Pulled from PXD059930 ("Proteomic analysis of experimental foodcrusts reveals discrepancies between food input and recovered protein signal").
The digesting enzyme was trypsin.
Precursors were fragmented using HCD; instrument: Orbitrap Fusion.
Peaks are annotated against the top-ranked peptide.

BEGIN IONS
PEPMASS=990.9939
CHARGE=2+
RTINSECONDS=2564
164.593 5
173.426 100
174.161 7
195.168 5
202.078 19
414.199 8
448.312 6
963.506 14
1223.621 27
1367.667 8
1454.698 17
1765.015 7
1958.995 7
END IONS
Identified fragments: b4 at 414.199, y7 at 963.506, y9 at 1223.621, y11 at 1367.667, y12 at 1454.698
Proposed peptide: LDANISGSPYPQITWYR
Conf.: 90%
Precursor mass error: -0.4 ppm | Cleavages seen: 5 of 16 | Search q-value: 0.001 | Source protein: Titin isoform X1 (ttn.2, A0A1S3PNJ9) | Protein positions: 12966-12982 | Protein's organism: Salmo salar | Precursor neutral mass: 1979.973 Da